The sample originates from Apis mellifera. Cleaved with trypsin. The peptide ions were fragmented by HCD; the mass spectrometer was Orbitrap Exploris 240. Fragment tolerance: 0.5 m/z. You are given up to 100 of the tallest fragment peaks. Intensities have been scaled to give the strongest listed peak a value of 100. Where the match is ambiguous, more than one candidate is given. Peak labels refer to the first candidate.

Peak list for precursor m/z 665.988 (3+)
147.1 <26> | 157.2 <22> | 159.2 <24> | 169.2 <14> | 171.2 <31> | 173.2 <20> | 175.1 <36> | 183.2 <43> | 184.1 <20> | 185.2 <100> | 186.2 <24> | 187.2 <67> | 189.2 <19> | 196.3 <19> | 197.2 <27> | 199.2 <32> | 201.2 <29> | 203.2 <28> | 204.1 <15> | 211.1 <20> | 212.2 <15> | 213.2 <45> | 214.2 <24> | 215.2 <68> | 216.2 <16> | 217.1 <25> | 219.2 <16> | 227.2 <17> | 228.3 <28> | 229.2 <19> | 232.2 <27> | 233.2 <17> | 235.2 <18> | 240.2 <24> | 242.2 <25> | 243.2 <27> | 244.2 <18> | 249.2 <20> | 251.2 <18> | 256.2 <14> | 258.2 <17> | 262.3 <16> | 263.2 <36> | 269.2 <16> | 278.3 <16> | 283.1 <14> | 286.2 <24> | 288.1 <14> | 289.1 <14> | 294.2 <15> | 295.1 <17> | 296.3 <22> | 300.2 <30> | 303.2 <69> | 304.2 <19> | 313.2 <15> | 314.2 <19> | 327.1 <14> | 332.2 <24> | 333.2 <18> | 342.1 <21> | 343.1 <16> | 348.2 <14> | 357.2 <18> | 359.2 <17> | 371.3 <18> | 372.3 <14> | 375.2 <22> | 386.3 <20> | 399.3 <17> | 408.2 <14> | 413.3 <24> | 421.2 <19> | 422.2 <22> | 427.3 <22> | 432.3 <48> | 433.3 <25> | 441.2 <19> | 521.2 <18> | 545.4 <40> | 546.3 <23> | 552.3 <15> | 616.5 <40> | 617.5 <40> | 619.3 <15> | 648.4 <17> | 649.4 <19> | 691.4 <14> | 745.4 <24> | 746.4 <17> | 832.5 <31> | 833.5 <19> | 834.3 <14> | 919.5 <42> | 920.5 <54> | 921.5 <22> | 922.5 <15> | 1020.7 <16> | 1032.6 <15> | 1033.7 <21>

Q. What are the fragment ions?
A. {"y1 +R": 175.1, "y2 +G": 232.2, "y3 +A": 303.2, "y4 +E": 432.3, "y5 +L": 545.4, "y6 +A": 616.5, "y7 +E": 745.4, "y8 +S": 832.5, "y9 +S": 919.5, "y10 +L": 1032.6, "b2 +LV": 213.2, "b3 +S": 300.2, "y1-H2O": 157.2, "y2-NH3": 215.2, "y3-NH3": 286.2, "b11-H2O^2": 617.5, "a2": 185.2, "y8 isotope": 833.5}

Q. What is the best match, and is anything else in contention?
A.
#1 LVSDEYEQLSSEALEAGR (confidence 99%)

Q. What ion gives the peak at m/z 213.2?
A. The ion at m/z 213.2 is b2, corresponding to the first 2 residues (LV), charge 1+.

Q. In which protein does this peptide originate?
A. Large ribosomal subunit protein uL16 (409589, A0A7M7H073), residues 52 to 69.

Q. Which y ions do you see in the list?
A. y1, y2, y3, y4, y5, y6, y7, y8, y9 and y10.